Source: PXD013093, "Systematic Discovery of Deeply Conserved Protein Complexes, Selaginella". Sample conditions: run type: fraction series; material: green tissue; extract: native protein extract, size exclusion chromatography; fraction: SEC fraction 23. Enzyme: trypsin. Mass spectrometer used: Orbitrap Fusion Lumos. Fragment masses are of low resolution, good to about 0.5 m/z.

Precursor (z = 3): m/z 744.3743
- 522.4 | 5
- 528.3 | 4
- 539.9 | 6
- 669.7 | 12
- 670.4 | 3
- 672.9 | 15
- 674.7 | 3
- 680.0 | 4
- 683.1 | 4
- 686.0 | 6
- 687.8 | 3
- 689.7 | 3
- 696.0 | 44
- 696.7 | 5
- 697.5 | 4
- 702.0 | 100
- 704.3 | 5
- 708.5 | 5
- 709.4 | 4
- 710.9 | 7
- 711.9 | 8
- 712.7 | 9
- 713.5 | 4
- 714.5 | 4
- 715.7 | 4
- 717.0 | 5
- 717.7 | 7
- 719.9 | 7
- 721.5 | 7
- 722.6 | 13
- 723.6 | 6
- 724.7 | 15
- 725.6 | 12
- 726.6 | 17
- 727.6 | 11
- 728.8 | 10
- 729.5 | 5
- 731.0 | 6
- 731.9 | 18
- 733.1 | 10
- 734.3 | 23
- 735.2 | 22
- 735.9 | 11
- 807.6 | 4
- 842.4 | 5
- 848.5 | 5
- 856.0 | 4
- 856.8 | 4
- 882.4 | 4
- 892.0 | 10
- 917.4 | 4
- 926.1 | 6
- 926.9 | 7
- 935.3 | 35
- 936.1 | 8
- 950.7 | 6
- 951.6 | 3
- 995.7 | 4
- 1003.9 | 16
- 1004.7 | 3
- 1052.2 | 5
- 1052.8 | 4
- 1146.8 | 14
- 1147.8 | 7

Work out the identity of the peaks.
y18^3+ 702.0; y16^2+ 935.3; b14^2+ 734.3; y17^2+ 1003.9; y4 522.4; y18^2+ 1052.2

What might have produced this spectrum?
GAPHSASMVLSDKWNKPYSR
ID confidence: 0.99

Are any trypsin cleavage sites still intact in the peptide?
No cut occurred after K13, so the count is 1.

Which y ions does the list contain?
y4, y16, y17 and y18.

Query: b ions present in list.
b14.

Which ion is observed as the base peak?
m/z 702.0 is labelled y18^3+, which refers to the last 18 residues (PHSASMVLSDKWNKPYSR), charge 3+.